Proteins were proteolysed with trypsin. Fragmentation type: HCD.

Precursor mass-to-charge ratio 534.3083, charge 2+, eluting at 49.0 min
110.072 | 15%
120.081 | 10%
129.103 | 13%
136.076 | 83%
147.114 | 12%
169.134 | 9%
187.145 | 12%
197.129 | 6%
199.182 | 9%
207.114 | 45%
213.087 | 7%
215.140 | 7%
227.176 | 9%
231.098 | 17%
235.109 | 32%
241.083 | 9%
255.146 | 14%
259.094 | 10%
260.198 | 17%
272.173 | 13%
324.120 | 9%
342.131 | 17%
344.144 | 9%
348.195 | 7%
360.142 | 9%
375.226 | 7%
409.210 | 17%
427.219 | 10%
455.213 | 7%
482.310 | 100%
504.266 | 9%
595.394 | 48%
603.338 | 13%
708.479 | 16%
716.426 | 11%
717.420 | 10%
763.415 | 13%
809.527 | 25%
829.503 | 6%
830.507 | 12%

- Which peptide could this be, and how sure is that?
  1. EETILPLPR | high, 99%

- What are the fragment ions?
  272.173 is y_2 | 482.310 is y_4 | 595.394 is y_5 | 708.479 is y_6 | 809.527 is y_7 | 259.094 is b_2 | 360.142 is b_3 | 255.146 is y_2-NH3 | 241.083 is b_2-H2O | 342.131 is b_3-H2O | 455.213 is b_4-H2O | 231.098 is a_2 | 187.145 is TI-CO internal | 197.129 is TI-H2O internal | 199.182 is IL-CO internal | 215.140 is TI internal | 227.176 is IL internal